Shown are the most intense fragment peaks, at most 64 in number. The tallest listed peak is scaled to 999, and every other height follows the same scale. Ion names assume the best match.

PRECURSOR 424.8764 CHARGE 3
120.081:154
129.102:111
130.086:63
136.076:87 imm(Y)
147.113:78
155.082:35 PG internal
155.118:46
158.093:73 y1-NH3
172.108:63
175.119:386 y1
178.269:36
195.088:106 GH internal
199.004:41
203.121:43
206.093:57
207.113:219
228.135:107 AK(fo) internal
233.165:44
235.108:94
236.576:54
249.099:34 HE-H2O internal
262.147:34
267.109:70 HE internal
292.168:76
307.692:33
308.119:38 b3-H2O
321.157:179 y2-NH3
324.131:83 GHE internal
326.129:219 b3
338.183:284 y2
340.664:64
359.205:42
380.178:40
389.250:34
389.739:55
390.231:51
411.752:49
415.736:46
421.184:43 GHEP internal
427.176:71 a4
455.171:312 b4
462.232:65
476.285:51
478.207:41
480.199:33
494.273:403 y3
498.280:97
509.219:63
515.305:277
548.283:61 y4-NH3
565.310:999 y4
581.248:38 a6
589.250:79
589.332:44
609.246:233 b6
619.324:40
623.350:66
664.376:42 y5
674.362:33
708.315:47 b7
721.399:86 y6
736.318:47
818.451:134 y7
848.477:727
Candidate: MGHEPGVAK(fo)YR (90%)
Monoisotopic mass: 1271.6081 Da
Mass error: -0.6 ppm
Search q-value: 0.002
Measured neutral mass: 1271.607 Da
Residues whose order the peaks leave open: M1-H3

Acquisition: Species in the dataset: Homo sapiens and Mus musculus. Sample conditions: material: testis lysate; treatment: anti-WSB2 pull-down. Enzyme used for proteolysis: trypsin. Which instrument? Orbitrap Fusion Lumos. The peak lists were processed by MaxQuant, which moves fragments of known charge to their 1+ m/z.